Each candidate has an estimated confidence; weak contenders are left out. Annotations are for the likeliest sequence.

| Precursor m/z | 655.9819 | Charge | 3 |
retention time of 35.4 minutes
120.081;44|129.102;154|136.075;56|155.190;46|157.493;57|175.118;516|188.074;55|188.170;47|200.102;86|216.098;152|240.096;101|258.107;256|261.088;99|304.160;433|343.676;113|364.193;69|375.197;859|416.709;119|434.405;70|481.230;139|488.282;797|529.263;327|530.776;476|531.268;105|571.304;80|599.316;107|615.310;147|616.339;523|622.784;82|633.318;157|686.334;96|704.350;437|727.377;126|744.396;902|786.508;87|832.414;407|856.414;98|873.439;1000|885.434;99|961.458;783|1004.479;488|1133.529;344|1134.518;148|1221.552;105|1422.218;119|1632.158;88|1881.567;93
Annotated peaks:
- y7, 873.439
- y6, 744.396
- y3, 375.197
- y4, 488.282
- b10, 961.458
- y5, 616.339
- y1, 175.118
- y8, 1004.479
- b8, 704.350
- y2, 304.160
- b9, 832.414
- y9, 1133.529
- b6-NH3, 529.263
- int(QE), 258.107
- b7, 633.318
- b7-H2O, 615.310
- b10(2+), 481.230
- y6-NH3, 727.377
- b9(2+), 416.709
- b8-H2O(2+), 343.676
- y5-NH3, 599.316
- int(QE-H2O), 240.096
- int(EM), 261.088
- y7-NH3, 856.414
- int(AQ), 200.102
- y10-NH3(2+), 622.784
- y6-NH3(2+), 364.193
Best match: KATASSSAQEMEQQLAER at M+1
Reliability: fairly high, 90%
Mods: none; Formula: C78H133N25O32S; Monoisotopic mass: 1963.9269 Da; Explained intensity: 81%; Species: Homo sapiens

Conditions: This sample is of Homo sapiens origin. MS2 fragmentation method: HCD.